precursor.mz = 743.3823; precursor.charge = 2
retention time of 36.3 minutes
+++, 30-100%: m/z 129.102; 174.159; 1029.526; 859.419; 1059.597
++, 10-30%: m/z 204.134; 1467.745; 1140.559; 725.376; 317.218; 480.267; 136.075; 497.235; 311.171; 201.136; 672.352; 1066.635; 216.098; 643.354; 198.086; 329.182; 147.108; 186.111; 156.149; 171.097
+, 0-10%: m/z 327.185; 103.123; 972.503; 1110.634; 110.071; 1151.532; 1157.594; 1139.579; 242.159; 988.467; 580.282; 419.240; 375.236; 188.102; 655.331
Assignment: QSIQGLN[+0.9840]TYYLGK
Est. probability: 95%
Close rivals: none found
Chemical formula: C67H104N16O22
Calculated monoisotopic mass: 1484.7511 Da
Backbone bonds with an ion: 7 of 12
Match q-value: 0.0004
Neutral mass: 1484.750 Da
Order taken from the database: Q1-S2, N7-Y10, G12-K13
Identified fragments: [(129.102, "y1-H2O"), (136.075, "imm(Y)"), (188.102, "a2"), (198.086, "b2-H2O"), (204.134, "y2"), (216.098, "b2"), (311.171, "b3-H2O"), (317.218, "y3"), (329.182, "b3"), (497.235, "b5-NH3"), (859.419, "y7"), (972.503, "y8"), (988.467, "b9-H2O"), (1029.526, "y9"), (1139.579, "y10-H2O"), (1140.559, "y10-NH3"), (1151.532, "b10-H2O"), (1157.594, "y10")]

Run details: The protease here was trypsin.